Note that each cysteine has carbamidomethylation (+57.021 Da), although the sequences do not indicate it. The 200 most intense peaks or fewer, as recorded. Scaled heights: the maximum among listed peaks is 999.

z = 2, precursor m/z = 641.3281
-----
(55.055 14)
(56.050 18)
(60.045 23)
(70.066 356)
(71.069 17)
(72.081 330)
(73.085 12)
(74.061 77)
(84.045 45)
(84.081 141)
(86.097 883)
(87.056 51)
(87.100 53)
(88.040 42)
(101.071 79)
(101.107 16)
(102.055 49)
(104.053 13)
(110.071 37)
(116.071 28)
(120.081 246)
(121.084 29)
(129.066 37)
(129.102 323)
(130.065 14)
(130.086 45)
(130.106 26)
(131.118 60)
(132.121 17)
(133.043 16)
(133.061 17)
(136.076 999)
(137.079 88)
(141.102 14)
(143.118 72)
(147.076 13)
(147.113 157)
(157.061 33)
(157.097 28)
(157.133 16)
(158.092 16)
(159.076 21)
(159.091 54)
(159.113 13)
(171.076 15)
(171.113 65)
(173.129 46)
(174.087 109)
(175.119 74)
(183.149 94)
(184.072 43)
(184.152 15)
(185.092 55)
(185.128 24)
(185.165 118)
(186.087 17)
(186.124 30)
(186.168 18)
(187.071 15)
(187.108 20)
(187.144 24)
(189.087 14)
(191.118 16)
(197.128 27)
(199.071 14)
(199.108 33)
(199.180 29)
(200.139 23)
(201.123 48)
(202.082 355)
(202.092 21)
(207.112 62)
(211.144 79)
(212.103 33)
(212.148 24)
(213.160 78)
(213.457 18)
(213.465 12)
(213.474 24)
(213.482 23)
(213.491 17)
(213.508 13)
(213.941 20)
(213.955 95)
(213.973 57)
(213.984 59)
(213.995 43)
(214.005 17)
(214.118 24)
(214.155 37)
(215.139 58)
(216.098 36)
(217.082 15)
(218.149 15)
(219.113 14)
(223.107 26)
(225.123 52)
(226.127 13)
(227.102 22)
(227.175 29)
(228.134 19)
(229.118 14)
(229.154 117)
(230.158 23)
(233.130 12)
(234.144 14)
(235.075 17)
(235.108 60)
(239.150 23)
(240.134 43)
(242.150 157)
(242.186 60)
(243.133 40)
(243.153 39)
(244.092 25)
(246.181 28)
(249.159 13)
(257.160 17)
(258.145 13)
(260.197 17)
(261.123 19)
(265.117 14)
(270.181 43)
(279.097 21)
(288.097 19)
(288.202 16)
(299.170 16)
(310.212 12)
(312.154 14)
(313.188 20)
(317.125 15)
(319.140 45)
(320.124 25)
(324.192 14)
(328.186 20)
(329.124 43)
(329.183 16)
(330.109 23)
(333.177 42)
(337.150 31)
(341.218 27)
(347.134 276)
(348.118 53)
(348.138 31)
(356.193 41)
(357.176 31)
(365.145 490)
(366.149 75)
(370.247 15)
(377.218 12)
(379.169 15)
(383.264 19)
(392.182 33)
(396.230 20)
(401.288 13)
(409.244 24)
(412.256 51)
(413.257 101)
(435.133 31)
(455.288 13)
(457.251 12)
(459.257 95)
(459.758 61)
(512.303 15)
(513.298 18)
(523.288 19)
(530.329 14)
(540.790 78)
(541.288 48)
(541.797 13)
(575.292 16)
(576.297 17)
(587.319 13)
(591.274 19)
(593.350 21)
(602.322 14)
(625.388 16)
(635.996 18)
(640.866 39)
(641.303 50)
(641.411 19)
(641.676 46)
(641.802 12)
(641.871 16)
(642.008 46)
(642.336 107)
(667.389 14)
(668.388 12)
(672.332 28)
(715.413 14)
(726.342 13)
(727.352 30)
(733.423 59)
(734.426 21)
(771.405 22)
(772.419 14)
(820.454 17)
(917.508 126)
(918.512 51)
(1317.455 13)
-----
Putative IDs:
1. NSYPSPLNYVK [near certain]
Formula: C59H88N14O18 | Precursor error: +1.2 ppm | Backbone bonds with an ion: 8 of 10 | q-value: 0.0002 | From protein: Methionine aminopeptidase (CNAG_03926, J9VJ52) | Protein positions: 147-157
Matched peaks: 60.045 -> immonium S | 70.066 -> immonium P | 71.069 -> immonium P iso1 | 72.081 -> immonium V | 73.085 -> immonium V iso1 | 84.081 -> immonium K-NH3 | 86.097 -> immonium L/I | 87.056 -> a1 | 87.100 -> immonium L/I iso1 | 101.107 -> immonium K | 129.102 -> y1-H2O | 130.086 -> y1-NH3 | 130.106 -> y1-H2O iso1 | 136.076 -> immonium Y | 137.079 -> immonium Y iso1 | 147.113 -> y1 | 157.097 -> internal PS-CO | 174.087 -> a2 | 183.149 -> internal PL-CO | 184.072 -> b2-H2O | 184.152 -> internal PL-CO iso1 | 185.092 -> internal PS | 200.139 -> internal LN-CO | 202.082 -> b2 | 211.144 -> internal PL | 212.148 -> internal PL iso1 | 228.134 -> internal LN | 229.154 -> y2-NH3 | 230.158 -> y2-NH3 iso1 | 233.130 -> internal YP-CO | 246.181 -> y2 | 261.123 -> internal YP | 337.150 -> a3 | 347.134 -> b3-H2O | 348.118 -> b3-NH3 | 348.138 -> b3-H2O iso1 | 365.145 -> b3 | 366.149 -> b3 iso1 | 409.244 -> y3 | 459.257 -> y8(2+) | 459.758 -> y8(2+) iso1 | 523.288 -> y4 | 540.790 -> y9(2+) | 541.288 -> y9(2+) iso1 | 587.319 -> internal PLNYV | 672.332 -> internal PSPLNY | 733.423 -> y6 | 734.426 -> y6 iso1 | 820.454 -> y7 | 917.508 -> y8 | 918.512 -> y8 iso1
Probable co-eluting peptide: KQISQWLENEHELLR, 3+, precursor 641.67. Ions: 175.119 -> y1 | 257.160 -> b2 | 288.202 -> y2 | 370.247 -> b3 | 401.288 -> y3 | 530.329 -> y4 | 667.389 -> y5

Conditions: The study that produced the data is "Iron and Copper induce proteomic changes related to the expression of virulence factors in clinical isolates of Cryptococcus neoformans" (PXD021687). Taxonomy: Cryptococcus neoformans VNI. Cells were broken by bead beating in lysis buffer and the cytoplasmic extract was cleaned on a concentrator gel. Proteins were reduced, alkylated and digested in-gel with trypsin. Label-free nanoLC-MS/MS was run on an EASY-nLC1000 with a Q Exactive HF. Recorded for this sample: strain: clinical isolate 2807 (VNI); material: cytoplasmic protein extract of yeast cells; medium: minimal medium. Protease for the digest: trypsin. Recorded on Q Exactive HF.